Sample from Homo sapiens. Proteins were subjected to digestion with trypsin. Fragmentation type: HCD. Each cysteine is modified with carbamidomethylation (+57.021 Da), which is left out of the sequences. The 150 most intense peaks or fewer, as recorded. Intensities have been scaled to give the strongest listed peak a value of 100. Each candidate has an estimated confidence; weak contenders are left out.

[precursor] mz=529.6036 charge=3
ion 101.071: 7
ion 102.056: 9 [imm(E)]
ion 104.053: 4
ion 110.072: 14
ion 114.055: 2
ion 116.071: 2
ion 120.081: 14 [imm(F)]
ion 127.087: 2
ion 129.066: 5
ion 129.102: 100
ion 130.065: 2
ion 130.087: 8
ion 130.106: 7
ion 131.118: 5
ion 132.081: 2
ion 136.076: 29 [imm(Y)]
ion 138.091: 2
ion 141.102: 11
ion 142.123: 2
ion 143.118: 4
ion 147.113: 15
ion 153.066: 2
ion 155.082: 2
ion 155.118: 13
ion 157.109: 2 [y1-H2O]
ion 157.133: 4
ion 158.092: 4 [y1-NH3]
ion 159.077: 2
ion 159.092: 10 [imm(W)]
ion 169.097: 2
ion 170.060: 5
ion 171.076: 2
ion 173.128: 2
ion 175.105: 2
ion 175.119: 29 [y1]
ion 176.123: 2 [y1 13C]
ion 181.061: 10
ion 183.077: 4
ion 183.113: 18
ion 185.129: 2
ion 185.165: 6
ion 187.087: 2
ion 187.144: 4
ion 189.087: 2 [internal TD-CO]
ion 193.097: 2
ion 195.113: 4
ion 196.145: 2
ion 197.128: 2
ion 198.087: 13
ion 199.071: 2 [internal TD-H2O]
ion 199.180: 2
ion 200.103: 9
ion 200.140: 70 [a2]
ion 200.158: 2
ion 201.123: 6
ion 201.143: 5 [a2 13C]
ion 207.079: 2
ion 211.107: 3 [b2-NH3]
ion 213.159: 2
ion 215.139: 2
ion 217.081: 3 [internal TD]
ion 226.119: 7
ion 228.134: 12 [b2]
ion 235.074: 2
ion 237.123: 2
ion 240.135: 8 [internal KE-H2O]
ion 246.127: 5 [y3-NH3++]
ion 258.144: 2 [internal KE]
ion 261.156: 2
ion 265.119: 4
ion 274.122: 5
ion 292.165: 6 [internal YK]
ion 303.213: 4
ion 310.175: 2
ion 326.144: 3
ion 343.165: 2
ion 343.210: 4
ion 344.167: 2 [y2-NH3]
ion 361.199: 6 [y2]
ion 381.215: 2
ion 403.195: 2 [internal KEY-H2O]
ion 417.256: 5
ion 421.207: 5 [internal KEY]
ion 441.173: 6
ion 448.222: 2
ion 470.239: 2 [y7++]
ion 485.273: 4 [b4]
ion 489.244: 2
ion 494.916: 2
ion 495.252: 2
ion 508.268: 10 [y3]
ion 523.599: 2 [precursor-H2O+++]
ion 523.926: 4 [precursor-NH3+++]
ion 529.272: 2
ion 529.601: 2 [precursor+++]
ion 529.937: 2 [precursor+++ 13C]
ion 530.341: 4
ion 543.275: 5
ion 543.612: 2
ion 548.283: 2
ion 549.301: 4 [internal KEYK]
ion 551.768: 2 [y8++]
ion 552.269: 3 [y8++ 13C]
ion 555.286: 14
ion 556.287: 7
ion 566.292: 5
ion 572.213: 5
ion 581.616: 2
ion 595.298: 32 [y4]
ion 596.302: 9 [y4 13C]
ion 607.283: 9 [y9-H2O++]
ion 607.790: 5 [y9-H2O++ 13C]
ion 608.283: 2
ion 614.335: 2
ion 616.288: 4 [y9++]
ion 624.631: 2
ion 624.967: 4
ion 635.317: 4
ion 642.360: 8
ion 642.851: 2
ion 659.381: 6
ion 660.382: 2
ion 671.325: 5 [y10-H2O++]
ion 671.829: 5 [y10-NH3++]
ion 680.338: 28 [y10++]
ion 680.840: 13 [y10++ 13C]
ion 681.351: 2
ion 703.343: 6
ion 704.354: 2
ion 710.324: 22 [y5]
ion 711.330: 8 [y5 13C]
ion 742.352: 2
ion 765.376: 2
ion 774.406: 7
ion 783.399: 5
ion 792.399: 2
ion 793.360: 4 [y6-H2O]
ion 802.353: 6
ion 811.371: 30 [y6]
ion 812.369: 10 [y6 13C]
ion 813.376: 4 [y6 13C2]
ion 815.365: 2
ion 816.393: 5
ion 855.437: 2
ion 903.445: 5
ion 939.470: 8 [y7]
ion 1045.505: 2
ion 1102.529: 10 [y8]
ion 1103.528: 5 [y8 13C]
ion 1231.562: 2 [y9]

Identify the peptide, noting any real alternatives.
NIKEYKTDSFWR (confidence 0.99)

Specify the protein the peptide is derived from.
Phospholipase B-like 1 (PLBD1, Q6P4A8), residues 149 to 160.